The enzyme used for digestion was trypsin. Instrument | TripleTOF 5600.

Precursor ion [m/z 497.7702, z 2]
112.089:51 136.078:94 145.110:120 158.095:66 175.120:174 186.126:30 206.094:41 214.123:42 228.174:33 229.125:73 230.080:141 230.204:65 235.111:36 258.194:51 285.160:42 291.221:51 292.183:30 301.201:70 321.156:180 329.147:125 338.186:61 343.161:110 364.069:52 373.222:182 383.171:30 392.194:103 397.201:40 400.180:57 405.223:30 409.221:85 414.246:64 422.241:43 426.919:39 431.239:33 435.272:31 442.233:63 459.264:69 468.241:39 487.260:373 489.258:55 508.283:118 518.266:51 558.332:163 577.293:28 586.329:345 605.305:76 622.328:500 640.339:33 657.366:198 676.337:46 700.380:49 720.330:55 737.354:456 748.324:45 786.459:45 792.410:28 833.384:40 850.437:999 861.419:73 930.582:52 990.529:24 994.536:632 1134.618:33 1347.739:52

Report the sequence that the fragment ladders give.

Precursor: m/z 497.7702; charge: 2+; neutral mass: 993.526 Da.

y series, C-terminal residue first, counted from water plus a proton (19.018):
y1 175.120: +156.102 = R
y2 338.186: +163.066 = Y
y3 409.221: +71.035 = A
y4 508.283: +99.062 = V
y5 622.328: +114.045 = N
y6 737.354: +115.026 = D
From the final y ion to the whole peptide (MH+): 257.18 = L/I with the terminal +144.10

Take a proton (1.007) as the start and read the b series from the N-terminus:
b1 258.194: +257.187 = L/I with the terminal +144.10
b2 373.222: +115.028 = D
b3 487.260: +114.038 = N
b4 586.329: +99.069 = V
b5 657.366: +71.037 = A
The gap from the last b ion to the whole peptide (MH+, less water) is 319.16, which corresponds to a mass that would fit R + Y

So the match is [iTRAQ4plex]-LDNVAYR, and its mass works out to 993.537 Da. The masses do not tell L from I, so that choice is not read from the ladders.

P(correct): 0.99
Peak labels:
- precursor, 994.536
- y5, 622.328
- y6, 737.354
- b3, 487.260
- b4, 586.329
- b5, 657.366
- b2, 373.222
- y2-NH3, 321.156
- y1, 175.120
- a4, 558.332
- intact tag, 145.110
- y4, 508.283
- y3-NH3, 392.194
- imm(Y), 136.078
- y3, 409.221
- y5-NH3, 605.305
- a3, 459.264
- y1-NH3, 158.095
- y2, 338.186
- int. DNVA, 400.180
- y6-NH3, 720.330
- precursor-NH3(2+), 489.258
- b1, 258.194
- b5-NH3, 640.339